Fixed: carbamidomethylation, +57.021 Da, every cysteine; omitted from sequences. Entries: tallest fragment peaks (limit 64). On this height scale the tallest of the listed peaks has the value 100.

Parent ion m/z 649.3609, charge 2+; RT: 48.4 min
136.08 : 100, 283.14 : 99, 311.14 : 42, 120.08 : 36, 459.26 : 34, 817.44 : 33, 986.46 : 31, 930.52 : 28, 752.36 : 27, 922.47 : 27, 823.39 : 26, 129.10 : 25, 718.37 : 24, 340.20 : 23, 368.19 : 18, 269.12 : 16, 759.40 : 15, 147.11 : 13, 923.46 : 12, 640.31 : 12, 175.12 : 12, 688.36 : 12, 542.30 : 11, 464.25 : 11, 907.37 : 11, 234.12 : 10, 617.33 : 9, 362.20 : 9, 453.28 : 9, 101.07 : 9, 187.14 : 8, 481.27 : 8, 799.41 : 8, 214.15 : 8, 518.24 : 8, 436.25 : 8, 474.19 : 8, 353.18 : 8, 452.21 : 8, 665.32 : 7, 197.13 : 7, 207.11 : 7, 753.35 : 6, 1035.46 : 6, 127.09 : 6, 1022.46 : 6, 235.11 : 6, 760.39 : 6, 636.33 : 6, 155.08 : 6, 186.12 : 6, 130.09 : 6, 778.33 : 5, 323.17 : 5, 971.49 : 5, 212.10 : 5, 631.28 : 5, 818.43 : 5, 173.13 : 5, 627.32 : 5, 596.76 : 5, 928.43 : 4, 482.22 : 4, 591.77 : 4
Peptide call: GPNVLVTGTPGTGK
Posterior probability: 99%
Other contenders: none
Modifications: none | Formula: C56H96N16O19 | Calculated mass: 1296.7038 Da | Mass error: +2.7 ppm | Cleavages seen: 9 of 13 | Order not shown by the fragments: G1-P2, G8-T9, G11-G13
Ion assignments:
127.09	a2
129.10	y1-H2O
130.09	y1-NH3
147.11	y1
155.08	b2
186.12	y2-H2O
269.12	b3
340.20	a4
362.20	y4
368.19	b4
453.28	a5
459.26	y5
464.25	b5-NH3
481.27	b5
617.33	y7
718.37	y8
817.44	y9
930.52	y10

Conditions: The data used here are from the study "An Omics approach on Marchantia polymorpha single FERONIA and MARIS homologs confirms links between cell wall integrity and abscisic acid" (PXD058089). This one is from Marchantia polymorpha. Experimental condition: run type: fraction series; material: thallus with rhizoids; pooled conditions: Tak-1, Tak-2, Mpfer-1, Mpmri-1; extract: strong cation exchange fractionation; fraction: SCX fraction 5. Protein cleavage by trypsin. Fragment spectra were generated by HCD and measured on Q Exactive Plus.